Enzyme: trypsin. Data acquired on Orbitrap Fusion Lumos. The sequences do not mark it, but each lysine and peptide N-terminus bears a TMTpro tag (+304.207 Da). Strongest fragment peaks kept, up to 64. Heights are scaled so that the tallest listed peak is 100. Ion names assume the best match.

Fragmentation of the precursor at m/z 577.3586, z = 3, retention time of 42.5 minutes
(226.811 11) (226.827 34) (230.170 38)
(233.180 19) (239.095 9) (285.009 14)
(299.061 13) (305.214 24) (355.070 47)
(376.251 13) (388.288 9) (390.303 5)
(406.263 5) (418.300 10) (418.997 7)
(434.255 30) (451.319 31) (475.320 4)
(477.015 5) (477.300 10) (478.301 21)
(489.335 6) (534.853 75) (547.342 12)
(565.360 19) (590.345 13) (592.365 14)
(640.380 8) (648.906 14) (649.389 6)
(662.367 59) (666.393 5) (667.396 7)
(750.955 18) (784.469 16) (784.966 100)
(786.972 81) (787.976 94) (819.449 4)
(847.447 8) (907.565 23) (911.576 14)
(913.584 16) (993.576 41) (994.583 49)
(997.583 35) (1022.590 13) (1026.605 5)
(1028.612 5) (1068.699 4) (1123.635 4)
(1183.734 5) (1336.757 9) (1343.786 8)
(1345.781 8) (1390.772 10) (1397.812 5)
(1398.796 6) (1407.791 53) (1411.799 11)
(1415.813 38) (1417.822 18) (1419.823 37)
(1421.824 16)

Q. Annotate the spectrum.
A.
  451.319 y1 +K
  1068.699 y4 +GQK
  534.853 y4++
  1183.734 y5 +N(+0.98)
  592.365 y5++
  648.906 y6++ +I
  434.255 b1 +E
  547.342 b2 +I
  662.367 b3 +N(+0.98)
  847.447 b5 +GQ
  640.380 b6++ +K
  406.263 a1
  819.449 a5
  305.214 cleaved tag

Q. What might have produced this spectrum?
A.
  EIN(+0.98)GQKK (98%)